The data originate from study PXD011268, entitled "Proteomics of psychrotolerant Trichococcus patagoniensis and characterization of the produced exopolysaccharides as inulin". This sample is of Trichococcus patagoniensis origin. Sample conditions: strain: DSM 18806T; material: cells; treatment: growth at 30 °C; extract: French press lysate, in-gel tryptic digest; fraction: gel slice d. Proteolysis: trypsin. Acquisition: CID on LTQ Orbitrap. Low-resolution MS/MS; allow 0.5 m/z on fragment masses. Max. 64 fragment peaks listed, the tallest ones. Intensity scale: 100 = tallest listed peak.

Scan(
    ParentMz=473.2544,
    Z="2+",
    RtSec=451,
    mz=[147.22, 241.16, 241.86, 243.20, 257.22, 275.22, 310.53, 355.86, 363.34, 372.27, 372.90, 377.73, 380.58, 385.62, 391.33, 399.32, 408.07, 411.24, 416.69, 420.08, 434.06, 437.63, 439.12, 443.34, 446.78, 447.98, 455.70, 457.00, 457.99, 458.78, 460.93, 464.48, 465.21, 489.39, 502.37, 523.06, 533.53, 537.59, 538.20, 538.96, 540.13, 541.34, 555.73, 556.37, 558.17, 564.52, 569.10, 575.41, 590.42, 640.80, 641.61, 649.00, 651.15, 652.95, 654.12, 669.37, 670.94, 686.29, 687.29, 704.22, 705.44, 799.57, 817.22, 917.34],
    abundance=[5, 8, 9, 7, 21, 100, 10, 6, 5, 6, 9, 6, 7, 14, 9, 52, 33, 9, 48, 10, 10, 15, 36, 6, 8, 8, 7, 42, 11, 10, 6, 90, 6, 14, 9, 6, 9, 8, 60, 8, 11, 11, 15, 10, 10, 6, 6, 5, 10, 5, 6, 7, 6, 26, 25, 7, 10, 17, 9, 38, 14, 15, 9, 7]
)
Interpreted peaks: 147.22 [y1], 275.22 [y2], 489.39 [y4], 590.42 [y5], 704.22 [y6], 416.69 [y7++], 457.00 [b4], 556.37 [b5], 799.57 [b7], 257.22 [y2-H2O], 372.27 [y3-H2O], 439.12 [b4-H2O], 538.20 [b5-H2O], 464.48 [p-H2O++], 457.99 [b4 isotope]
Candidates:
- [Acetyl]-AQNTVDKK, probability 99%
Precursor mass error: +1.6 ppm | Protein match: PTS system IID component (Man family) (C8U37_10883, A0A2T5IL09) | Species: Trichococcus patagoniensis | Precursor neutral mass: 944.494 Da | Order not fixed by the main ion series: none